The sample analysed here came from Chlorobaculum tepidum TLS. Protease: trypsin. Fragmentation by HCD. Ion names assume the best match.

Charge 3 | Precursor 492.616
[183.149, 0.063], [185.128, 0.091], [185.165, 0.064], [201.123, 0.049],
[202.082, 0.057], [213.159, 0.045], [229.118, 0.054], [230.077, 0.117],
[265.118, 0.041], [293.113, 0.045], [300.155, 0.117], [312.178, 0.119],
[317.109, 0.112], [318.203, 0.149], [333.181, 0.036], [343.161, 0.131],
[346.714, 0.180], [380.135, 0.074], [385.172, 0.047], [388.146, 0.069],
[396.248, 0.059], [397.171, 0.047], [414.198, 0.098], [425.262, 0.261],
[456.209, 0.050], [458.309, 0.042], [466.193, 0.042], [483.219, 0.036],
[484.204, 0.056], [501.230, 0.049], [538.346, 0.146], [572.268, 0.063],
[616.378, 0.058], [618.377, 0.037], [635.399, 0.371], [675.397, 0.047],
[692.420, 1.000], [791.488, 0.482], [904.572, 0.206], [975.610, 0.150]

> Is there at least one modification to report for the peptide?
No.

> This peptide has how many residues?
Residues: 14.

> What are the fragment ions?
y2 +HR at 312.178, y3 +I at 425.262, y4 +I at 538.346, y5 +P at 635.399, y5^2+ at 318.203, y6 +G at 692.420, y6^2+ at 346.714, y7 +V at 791.488, y7^2+ at 396.248, y8 +L at 904.572, y9 +A at 975.610, b4 at 388.146, b5 +L at 501.230, b6 +A at 572.268, y5-NH3 at 618.377, y6-NH3 at 675.397, b5-H2O at 483.219, b5-NH3 at 484.204, LA internal at 185.128, LV-CO internal at 185.165, DL-CO internal at 201.123, SN internal at 202.082, LV internal at 213.159, DL internal at 229.118, ND internal at 230.077, DLA internal at 300.155, SND internal at 317.109, NDL internal at 343.161, NDLA internal at 414.198

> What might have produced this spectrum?
ASNDLALVGPIIHR, 0.99

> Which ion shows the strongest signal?
Ion y6 is the peak at m/z 692.420: the last 6 residues (GPIIHR), charge 1+.